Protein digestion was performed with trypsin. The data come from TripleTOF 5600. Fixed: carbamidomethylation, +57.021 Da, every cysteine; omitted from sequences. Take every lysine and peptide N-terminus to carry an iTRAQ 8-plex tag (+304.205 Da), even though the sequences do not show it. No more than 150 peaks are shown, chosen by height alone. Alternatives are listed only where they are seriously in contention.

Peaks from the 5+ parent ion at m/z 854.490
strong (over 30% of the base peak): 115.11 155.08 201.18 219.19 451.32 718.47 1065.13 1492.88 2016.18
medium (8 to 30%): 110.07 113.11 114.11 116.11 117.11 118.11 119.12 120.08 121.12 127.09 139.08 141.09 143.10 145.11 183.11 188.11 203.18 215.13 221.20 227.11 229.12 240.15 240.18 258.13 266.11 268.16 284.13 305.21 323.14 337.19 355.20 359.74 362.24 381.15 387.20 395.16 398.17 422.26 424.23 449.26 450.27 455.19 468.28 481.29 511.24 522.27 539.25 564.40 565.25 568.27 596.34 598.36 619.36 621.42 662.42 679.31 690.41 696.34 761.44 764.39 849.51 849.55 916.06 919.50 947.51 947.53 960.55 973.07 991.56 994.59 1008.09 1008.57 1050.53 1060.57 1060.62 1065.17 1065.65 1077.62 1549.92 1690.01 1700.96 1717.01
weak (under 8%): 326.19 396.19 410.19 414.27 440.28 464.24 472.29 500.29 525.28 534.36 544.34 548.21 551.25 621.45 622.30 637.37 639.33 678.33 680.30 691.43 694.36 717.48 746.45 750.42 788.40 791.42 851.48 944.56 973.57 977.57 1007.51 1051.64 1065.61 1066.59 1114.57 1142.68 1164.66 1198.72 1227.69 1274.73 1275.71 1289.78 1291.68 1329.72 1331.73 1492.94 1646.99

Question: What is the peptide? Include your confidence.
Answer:
* GSLGAAGELKGPAIGGALPGISIQGPEGNLQMPGIK	probable, 90%
* GSLGAAGELKGPAIGGALPGISIQGPQGNLQMPGIK with an M+1 precursor	outside chance, 10%
Another sequence also explains some of the peaks.

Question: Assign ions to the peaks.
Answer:
| m/z | ion |
|---|---|
| 451.32 | y1 |
| 564.40 | y2 |
| 621.42 | y3 |
| 718.47 | y4 |
| 359.74 | y4^2 |
| 849.51 | y5 |
| 977.57 | y6 |
| 362.24 | b1 |
| 449.26 | b2 |
| 619.36 | b4 |
| 690.41 | b5 |
| 761.44 | b6 |
| 947.51 | b8 |
| 1060.57 | b9 |
| 1492.88 | b10 |
| 1549.92 | b11 |
| 1646.99 | b12 |
| 916.06 | b14^2 |
| 944.56 | b15^2 |
| 973.07 | b16^2 |
| 2016.18 | b17 |
| 1008.57 | b17^2 |
| 1065.13 | b18^2 |
| 1198.72 | b21^2 |
| 960.55 | y6-NH3 |
| 1717.01 | y29-H2O^2 |
| 544.34 | b3-H2O |
| 1700.96 | b13-NH3 |
| 1289.78 | b23-H2O^2 |
| 534.36 | a3 |
| 127.09 | GP-CO internal |
| 155.08 | GP internal |
| 268.16 | LPG internal |
| 355.20 | PGIS internal |
| 398.17 | PEGN internal |
| 468.28 | PGISI internal |
| 113.11 | reporter ion |
| 114.11 | reporter ion |
| 115.11 | reporter ion |
| 116.11 | reporter ion |
| 117.11 | reporter ion |
| 118.11 | reporter ion |
| 119.12 | reporter ion |
| 121.12 | reporter ion |
| 973.57 | b16^2 M+1 |

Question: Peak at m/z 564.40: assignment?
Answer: The ion at m/z 564.40 is y2, corresponding to the last 2 residues (IK), charge 1+.